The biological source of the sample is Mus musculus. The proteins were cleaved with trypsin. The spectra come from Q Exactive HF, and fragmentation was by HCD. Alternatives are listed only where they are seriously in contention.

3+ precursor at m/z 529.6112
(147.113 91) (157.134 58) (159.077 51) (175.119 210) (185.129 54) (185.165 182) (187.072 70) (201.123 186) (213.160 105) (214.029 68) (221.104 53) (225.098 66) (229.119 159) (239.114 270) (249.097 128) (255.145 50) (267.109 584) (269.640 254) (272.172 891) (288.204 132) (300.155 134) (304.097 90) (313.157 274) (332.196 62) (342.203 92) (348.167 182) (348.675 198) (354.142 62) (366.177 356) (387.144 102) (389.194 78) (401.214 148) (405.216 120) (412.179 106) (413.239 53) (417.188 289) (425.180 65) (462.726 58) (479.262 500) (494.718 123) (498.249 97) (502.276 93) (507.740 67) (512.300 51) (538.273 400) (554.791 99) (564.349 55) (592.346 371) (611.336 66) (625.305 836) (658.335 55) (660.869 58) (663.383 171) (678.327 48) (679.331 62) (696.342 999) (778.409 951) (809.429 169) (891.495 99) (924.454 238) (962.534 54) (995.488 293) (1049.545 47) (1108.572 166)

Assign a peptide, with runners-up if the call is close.
HEVILADIASHEPR [90%]

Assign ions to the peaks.
157.13: LA-28 internal | 159.08: AS internal | 175.12: y1 | 185.13: LA internal | 185.17: VI-28 internal | 187.07: AD internal | 201.12: EV-28 internal | 213.16: VI internal | 225.10: SH internal | 229.12: EV internal | 239.11: a2 | 249.10: b2-18 | 255.15: y2-17 | 267.11: b2 | 269.64: y4^2 | 272.17: y2 | 300.16: LAD internal | 313.16: y5^2 | 332.20: b6^2 | 342.20: EVI internal | 348.17: b3-18 | 348.68: y6^2 | 354.14: SHE internal | 366.18: b3 | 401.21: y3 | 405.22: y7^2 | 413.24: ILAD internal | 425.18: ASHE internal | 462.73: y8^2 | 479.26: b4 | 498.25: y9^2 | 538.27: y4 | 554.79: y10^2 | 564.35: a5 | 592.35: b5 | 611.34: y11^2 | 625.31: y5 | 658.34: b12^2 | 660.87: y12^2 | 663.38: b6 | 678.33: y6-18 | 696.34: y6 | 778.41: b7 | 809.43: y7 | 891.50: b8 | 924.45: y8 | 962.53: b9 | 995.49: y9 | 1108.57: y10

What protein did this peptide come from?
Spectrin alpha chain, erythrocytic 1 (Spta1, P08032), residues 833 to 846.